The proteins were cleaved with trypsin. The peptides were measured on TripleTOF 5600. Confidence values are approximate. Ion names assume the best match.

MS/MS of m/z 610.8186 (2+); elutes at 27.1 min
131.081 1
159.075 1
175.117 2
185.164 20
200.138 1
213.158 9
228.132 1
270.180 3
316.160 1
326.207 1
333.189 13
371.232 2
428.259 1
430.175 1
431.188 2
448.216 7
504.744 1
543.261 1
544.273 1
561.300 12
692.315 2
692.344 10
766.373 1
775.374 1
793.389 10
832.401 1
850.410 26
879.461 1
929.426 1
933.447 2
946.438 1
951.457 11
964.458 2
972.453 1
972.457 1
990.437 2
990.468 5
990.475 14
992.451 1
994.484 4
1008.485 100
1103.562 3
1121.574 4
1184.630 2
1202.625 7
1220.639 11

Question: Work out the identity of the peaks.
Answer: 175.117 y1; 333.189 y3; 448.216 y4; 561.300 y5; 692.344 y6; 793.389 y7; 850.410 y8; 951.457 y9; 1008.485 y10; 504.744 y10 2+; 1121.574 y11; 213.158 b2; 270.180 b3; 371.232 b4; 316.160 y3-NH3; 431.188 y4-NH3; 544.273 y5-NH3; 775.374 y7-H2O; 832.401 y8-H2O; 933.447 y9-H2O; 990.468 y10-H2O; 1103.562 y11-H2O; 185.164 a2; 1220.639 prec

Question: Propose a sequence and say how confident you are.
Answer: VIGTGTMLDSAR
Match confidence: confident
Close rivals: none

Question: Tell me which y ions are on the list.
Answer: y1, y3, y4, y5, y6, y7, y8, y9, y10 and y11.

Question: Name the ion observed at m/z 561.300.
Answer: Ion y5 is the peak at m/z 561.300: the last 5 residues (LDSAR), charge 1+.

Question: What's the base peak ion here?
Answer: For m/z 1008.485, the assignment is y10: the last 10 residues (GTGTMLDSAR), charge 1+.